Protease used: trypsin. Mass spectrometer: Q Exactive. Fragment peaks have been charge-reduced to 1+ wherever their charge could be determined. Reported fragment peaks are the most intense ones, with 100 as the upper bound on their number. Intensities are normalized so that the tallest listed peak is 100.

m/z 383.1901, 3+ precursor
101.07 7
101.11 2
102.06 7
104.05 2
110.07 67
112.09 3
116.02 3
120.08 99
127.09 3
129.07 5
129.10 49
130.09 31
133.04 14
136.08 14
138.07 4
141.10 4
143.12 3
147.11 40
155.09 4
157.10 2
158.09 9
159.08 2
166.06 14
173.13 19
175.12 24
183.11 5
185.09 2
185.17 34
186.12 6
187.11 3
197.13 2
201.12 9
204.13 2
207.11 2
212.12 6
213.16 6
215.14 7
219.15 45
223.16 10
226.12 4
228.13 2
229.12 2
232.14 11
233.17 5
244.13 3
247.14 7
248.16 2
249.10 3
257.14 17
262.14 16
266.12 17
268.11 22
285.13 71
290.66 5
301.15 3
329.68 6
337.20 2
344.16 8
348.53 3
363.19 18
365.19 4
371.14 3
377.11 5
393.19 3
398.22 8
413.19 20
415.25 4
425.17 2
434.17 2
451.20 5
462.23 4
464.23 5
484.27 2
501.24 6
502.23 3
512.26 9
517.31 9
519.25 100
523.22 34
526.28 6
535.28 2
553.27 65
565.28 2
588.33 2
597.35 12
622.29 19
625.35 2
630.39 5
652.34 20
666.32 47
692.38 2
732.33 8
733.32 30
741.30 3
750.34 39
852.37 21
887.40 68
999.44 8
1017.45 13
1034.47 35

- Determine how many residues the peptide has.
  9 amino acid residues.

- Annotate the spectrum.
    101.07 Q immonium
  101.11 K immonium
  110.07 H immonium
  120.08 F immonium
  129.10 y_1-18
  130.09 y_1-17
  133.04 C(cam) immonium
  147.11 y_1
  233.17 a_2
  244.13 y_2-18
  262.14 y_2
  363.19 y_3
  365.19 internal-HQV
  377.11 internal-C[+57.0215]TD
  393.19 b_6^2+
  398.22 b_3
  413.19 internal-FHQ
  512.26 internal-FHQV
  523.22 y_4
  526.28 b_4
  597.35 a_5
  622.29 y_5
  625.35 b_5
  732.33 y_6-18
  733.32 y_6-17
  750.34 y_6
  887.40 y_7
  1017.45 y_8-17
  1034.47 y_8

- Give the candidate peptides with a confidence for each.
    LFHQVC[+57.0215]TDK, probability 99%

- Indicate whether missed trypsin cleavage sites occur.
  None were missed.

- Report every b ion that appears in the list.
  b3, b4, b5 and b6.

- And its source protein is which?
  60S acidic ribosomal protein P0 (Tb11.46.0001, Q386V3), residues 78 to 86.

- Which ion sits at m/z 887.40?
  m/z 887.40 is due to y_7, that is, the last 7 residues (HQVCTDK), charge 1+.